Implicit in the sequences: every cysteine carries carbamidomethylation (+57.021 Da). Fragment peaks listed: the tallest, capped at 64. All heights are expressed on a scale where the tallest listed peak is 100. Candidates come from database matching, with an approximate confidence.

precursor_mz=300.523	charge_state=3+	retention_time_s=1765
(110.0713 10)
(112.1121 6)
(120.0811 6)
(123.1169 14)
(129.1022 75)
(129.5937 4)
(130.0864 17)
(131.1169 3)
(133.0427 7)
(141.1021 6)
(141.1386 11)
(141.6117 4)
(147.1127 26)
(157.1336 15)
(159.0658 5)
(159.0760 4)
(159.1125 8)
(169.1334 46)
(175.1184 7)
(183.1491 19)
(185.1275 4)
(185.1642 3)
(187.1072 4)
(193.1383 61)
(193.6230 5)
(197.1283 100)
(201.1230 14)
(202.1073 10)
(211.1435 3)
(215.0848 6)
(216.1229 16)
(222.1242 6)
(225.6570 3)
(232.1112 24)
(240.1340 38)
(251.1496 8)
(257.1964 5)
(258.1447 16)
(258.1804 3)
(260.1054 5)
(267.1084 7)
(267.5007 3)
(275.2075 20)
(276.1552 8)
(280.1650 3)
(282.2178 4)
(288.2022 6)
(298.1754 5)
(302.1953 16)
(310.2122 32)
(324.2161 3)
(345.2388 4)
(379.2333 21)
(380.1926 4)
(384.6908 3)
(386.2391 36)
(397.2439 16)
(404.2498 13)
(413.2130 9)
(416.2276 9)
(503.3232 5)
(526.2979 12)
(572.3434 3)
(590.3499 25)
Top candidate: [Delta:H(2)C(2)]-VAISVEKK
Reliability: very likely, 90%
Modifications: an acetaldehyde adduct on the N-terminus
Calculated monoisotopic mass: 898.5488 Da
Share of listed intensity explained: 62%
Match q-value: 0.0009
Protein: Collagen alpha-1(XI) chain (COL11A1, P12107)
Observed mass: 898.547 Da
Order not fixed by the main ion series: V1-A2
Annotation:
147.1127	y1+
275.2075	y2+
404.2498	y3+
503.3232	y4+
590.3499	y5+
197.1283	b2+
310.2122	b3+
397.2439	b4+
129.1022	y1-H2O+
130.0864	y1-NH3+
257.1964	y2-H2O+
258.1804	y2-NH3+
129.5937	y2-NH3++
386.2391	y3-H2O+
193.6230	y3-H2O++
572.3434	y5-H2O+
379.2333	b4-H2O+
169.1334	a2+
282.2178	a3+
157.1336	internal AI-CO
159.1125	internal SV-CO
185.1275	internal AI
187.1072	internal SV
201.1230	internal IS
240.1340	internal EK-H2O
258.1447	internal EK

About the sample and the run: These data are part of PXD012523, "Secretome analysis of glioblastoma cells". Source species: Homo sapiens. Experimental condition: strain: LN308 glioblastoma cell line; material: conditioned medium (secretome); medium: serum-free DMEM; extract: ethanol-precipitated proteins, tryptic digest. Proteolysis was carried out with trypsin. Measured on Q Exactive (HCD).